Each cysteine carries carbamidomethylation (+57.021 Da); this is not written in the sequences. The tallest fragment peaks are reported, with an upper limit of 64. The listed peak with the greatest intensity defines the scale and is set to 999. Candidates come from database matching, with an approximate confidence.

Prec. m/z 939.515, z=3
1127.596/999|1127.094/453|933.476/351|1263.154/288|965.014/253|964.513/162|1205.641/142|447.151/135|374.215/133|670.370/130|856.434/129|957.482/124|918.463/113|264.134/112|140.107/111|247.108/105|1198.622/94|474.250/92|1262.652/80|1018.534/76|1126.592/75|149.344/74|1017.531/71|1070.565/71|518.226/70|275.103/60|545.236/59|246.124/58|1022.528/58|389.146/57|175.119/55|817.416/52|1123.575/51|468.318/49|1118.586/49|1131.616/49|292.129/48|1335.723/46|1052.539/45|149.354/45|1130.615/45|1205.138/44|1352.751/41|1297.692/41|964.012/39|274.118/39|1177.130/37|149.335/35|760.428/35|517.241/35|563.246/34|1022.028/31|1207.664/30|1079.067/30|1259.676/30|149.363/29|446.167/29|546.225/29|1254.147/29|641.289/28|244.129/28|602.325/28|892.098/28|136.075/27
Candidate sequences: {"VLAK[Propionyl]PQNTAEVQK[Propionyl]VQLTGEPVPMAR": 0.70}
Precursor neutral mass: 2815.523 Da
Interpreted peaks: y1 = 175.12, y4 = 474.25, y6 = 670.37, y8 = 856.43, y9 = 957.48, y10 = 1070.57, y11 = 1198.62, y12 = 1297.69, y20²⁺ = 1126.59, b4 = 468.32, b11 = 1207.66, b12 = 1335.72, b13²⁺ = 760.43

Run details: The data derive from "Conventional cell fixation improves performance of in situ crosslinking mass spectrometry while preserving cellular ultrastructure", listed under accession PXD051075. Species in the dataset: Escherichia coli and Homo sapiens. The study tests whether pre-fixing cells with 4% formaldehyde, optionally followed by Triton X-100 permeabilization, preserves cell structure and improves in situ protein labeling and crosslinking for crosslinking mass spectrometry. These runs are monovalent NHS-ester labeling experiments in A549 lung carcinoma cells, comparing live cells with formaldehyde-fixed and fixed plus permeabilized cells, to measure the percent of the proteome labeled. Experimental condition: strain: A549; material: cells; treatment: 4% formaldehyde fixation; dose: 1 mM labeling reagent; time: 30 min labeling; medium: Ham's F-12K with 10% FBS. The proteins had been digested by trypsin. Fragmentation was carried out by HCD, with Orbitrap Eclipse as the instrument.